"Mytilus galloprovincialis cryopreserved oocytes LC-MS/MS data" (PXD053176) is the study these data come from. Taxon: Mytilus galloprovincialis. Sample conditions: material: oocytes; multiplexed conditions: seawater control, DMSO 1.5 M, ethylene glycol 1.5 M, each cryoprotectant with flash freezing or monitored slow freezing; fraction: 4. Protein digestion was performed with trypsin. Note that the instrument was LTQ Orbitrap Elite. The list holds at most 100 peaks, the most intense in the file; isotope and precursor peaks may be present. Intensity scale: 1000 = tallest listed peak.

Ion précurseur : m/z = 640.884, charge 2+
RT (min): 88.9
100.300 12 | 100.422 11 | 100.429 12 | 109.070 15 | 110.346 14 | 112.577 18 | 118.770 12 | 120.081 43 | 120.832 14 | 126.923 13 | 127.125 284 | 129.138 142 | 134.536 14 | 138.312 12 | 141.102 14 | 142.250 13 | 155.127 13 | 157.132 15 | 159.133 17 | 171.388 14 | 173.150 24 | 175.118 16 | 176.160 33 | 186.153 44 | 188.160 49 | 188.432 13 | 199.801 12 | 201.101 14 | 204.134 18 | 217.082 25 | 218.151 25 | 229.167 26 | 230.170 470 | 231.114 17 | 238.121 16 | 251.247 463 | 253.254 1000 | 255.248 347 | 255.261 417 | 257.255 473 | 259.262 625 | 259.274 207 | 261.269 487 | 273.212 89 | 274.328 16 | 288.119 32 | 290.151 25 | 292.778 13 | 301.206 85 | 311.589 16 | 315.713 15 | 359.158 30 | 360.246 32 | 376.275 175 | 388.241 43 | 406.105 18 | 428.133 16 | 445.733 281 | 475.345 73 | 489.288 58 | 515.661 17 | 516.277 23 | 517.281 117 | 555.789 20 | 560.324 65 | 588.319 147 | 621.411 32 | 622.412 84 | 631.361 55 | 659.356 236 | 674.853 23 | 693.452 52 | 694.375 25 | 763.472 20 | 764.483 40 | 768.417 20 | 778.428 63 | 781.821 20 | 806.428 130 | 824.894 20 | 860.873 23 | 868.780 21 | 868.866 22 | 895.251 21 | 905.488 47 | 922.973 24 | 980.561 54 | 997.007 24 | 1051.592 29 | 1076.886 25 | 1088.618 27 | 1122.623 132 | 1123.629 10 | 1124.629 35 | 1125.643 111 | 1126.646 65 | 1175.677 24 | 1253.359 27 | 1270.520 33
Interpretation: [+229.1629]-ASEAAFVK[+229.1629]
Confidence: very strong, 99%
Formula: C53[13C]8H99N11[15N]2O16
Calculated mass: 1279.7542 Da
Share of listed intensity explained: 30%
Bond coverage: 7 of 7
Precursor neutral mass: 1279.753 Da
Annotated peaks: 230.17 is intact tag, 127.13 is reporter, 659.36 is b5+, 376.28 is y1+, 588.32 is b4+, 129.14 is reporter, 806.43 is b6+, 517.28 is b3+, 273.21 is a1+, 301.21 is b1+, 622.41 is y3+, 475.35 is y2+, 560.32 is a4+, 778.43 is a6+, 489.29 is a3+, 631.36 is a5+, 980.56 is y7+, 693.45 is y4+, 905.49 is b7+, 120.08 is F immonium, 388.24 is b2+, 764.48 is y5+, 360.25 is a2+